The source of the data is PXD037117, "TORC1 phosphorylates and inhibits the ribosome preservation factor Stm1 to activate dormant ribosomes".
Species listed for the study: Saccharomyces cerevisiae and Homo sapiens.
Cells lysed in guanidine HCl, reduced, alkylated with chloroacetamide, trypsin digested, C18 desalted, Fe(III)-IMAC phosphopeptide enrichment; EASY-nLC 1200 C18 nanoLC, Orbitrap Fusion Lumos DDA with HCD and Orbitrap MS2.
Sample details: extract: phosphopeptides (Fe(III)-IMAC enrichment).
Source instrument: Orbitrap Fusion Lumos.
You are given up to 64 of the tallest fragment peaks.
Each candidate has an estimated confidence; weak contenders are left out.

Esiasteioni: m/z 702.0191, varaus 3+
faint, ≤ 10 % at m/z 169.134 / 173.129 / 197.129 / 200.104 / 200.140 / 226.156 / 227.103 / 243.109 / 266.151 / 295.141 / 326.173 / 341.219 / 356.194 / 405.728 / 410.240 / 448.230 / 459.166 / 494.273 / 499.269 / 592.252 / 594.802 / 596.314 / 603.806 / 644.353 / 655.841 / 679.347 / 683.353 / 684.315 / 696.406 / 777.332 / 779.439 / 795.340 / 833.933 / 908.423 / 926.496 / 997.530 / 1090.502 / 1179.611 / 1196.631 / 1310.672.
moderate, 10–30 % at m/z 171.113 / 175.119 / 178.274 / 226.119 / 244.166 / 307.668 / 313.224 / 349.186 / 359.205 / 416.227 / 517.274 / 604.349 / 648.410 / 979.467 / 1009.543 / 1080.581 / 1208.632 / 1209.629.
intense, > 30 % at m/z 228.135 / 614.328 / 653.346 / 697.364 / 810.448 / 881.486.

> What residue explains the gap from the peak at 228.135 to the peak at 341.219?
Peak-to-peak difference 113.084; matches leucine or isoleucine (L/I), residue mass 113.084.

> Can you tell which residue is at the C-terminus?
Residue: arginine (R).

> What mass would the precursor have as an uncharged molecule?
Evaluating 3 × (m/z − 1.00728) gives 2103.035 Da.

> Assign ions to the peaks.
b2 (171.113) | y1 (175.119) | y4-NH3^2+ (200.104) | a3 (200.140) | b3 (228.135) | int(GAN) (243.109) | y6^2+ (307.668) | a4 (313.224) | b4 (341.219) | y7-H3PO4^2+ (349.186) | int(LGAN) (356.194) | y3 (359.205) | y8-H3PO4^2+ (405.728) | y4 (416.227) | y5 (517.274) | y6-H2O (596.314) | y6 (614.328) | y13-H3PO4^2+ (655.841) | b8 (696.406) | y7-H3PO4 (697.364) | y7-H2O (777.332) | b9-H2O (779.439) | y7 (795.340) | y8-H3PO4 (810.448) | y9-H3PO4 (881.486) | y8 (908.423) | b10 (926.496) | y9 (979.467) | b11 (997.530) | y10-H3PO4 (1009.543) | y11-H3PO4 (1080.581) | y10-NH3 (1090.502) | b13-NH3 (1179.611) | b13 (1196.631) | y12-H3PO4 (1209.629) | y13-H3PO4 (1310.672)

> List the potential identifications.
GLGLGANLTEAQALT[Phospho]PTGPSR
Probability correct: 0.99
Other possibilities: none close